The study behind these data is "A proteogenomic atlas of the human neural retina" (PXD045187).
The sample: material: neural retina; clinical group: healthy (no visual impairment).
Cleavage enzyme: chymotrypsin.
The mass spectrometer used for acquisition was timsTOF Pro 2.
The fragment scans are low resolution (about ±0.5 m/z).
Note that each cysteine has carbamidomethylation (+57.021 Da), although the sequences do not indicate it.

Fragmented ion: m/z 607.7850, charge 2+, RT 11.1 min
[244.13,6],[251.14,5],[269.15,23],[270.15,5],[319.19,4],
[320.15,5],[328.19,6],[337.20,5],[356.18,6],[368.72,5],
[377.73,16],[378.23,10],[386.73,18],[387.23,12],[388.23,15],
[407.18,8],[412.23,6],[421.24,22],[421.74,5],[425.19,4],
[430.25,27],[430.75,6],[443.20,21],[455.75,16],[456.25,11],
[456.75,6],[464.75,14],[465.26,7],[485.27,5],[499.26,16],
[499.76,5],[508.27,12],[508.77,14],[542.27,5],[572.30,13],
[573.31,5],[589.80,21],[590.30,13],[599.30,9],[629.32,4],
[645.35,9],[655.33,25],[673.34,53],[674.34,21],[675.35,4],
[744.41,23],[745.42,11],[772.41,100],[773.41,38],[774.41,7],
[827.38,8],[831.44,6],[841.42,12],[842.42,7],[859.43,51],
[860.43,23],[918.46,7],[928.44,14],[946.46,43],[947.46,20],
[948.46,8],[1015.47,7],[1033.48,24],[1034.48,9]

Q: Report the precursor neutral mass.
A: 1213.555 Da, where the mass equals 2 times (m/z − 1.00728).

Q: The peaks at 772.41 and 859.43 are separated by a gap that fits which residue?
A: The step is 87.02; serine (S) has residue mass 87.03 and matches it.

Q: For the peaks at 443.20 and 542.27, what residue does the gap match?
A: The step is 99.07; valine (V) has residue mass 99.07 and matches it.

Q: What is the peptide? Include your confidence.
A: SRGSPSTVSSSY (confident, 99%)

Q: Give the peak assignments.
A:
ion	m/z
b2	244.13
y2-H2O	251.14
y2	269.15
y3	356.18
b8++	386.73
b4	388.23
y4-H2O	425.19
b9++	430.25
y4	443.20
b5	485.27
y5	542.27
b6	572.30
b6 isotope	573.31
a7	645.35
b7-H2O	655.33
b7	673.34
b7 isotope	674.34
a8	744.41
b8	772.41
b8 isotope	773.41
y8	827.38
a9	831.44
b9-H2O	841.42
b9	859.43
b9 isotope	860.43
a10	918.46
b10-H2O	928.44
b10	946.46
b10 isotope	947.46
b11-H2O	1015.47
b11	1033.48
b11 isotope	1034.48

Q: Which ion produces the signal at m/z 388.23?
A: m/z 388.23 is labelled b4, which refers to the first 4 residues (SRGS), charge 1+.

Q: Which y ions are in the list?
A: y2, y3, y4, y5 and y8.

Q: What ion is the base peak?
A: The identity of the m/z 772.41 peak is b8: the first 8 residues (SRGSPSTV), charge 1+.

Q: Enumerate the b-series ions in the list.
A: b2, b4, b5, b6, b7, b8, b9, b10 and b11.